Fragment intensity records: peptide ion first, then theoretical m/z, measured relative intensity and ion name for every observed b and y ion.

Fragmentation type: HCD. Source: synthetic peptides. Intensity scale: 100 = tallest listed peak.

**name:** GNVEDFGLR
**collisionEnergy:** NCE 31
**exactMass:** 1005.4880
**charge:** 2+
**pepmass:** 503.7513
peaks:
172.072 (80) b2
175.119 (12) y1
271.140 (13) b3
288.203 (3) y2
304.164 (1) y5^2
345.224 (18) y3
400.183 (1) b4
418.219 (3) y7^2
492.293 (60) y4
607.320 (89) y5
736.362 (100) y6
835.431 (38) y7

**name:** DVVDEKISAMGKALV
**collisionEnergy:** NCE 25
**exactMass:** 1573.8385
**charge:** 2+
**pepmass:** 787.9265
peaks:
118.086 (1) y1
215.103 (36) b2
231.170 (7) y2
302.207 (4) y3
314.171 (17) b3
429.198 (12) b4
430.302 (3) y4
487.324 (17) y5
558.241 (18) b5
573.831 (9) y11^2
618.364 (8) y6
631.345 (11) y12^2
637.326 (8) b12^2
672.845 (89) b13^2
680.879 (23) y13^2
686.336 (5) b6
689.401 (8) y7
729.387 (100) b14^2
730.413 (9) y14^2
776.433 (21) y8
799.420 (21) b7
886.452 (8) b8
889.518 (12) y9
957.489 (7) b9
1017.612 (9) y10
1088.529 (11) b10
1145.551 (7) b11
1146.655 (7) y11
1261.682 (7) y12
1273.646 (5) b12
1344.683 (3) b13
1360.750 (2) y13

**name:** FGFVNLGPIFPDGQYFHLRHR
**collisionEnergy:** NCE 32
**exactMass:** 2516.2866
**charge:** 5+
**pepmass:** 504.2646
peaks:
175.119 (18) y1
205.097 (7) b2
312.178 (6) y2
352.166 (14) b3
359.715 (6) y5^2
433.249 (16) y6^2
451.234 (11) b4
475.909 (36) y11^3
514.780 (40) y7^2
524.932 (13) y12^3
565.277 (40) b5
578.810 (7) y8^2
594.978 (4) y14^3
607.320 (68) y9^2
664.834 (35) y10^2
678.361 (2) b6
713.360 (100) y11^2
735.382 (5) b7
786.895 (57) y12^2
843.437 (14) y13^2
891.963 (2) y14^2

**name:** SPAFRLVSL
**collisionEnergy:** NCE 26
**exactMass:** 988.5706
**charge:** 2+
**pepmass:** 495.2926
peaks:
132.102 (57) y1
185.092 (40) b2
219.134 (80) y2
256.129 (16) b3
336.695 (8) b6^2
386.229 (32) b7^2
403.198 (8) b4
429.745 (20) b8^2
451.777 (94) y8^2
587.388 (21) y5
672.383 (22) b6
734.456 (44) y6
771.451 (93) b7
805.493 (100) y7
858.483 (42) b8
902.546 (6) y8

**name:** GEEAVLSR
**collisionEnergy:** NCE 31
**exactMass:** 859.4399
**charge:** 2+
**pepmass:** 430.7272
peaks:
175.119 (14) y1
187.071 (75) b2
237.655 (6) y4^2
262.151 (31) y2
316.114 (19) b3
375.235 (70) y3
387.151 (12) b4
402.217 (2) y7^2
474.303 (63) y4
486.219 (2) b5
545.341 (82) y5
674.383 (100) y6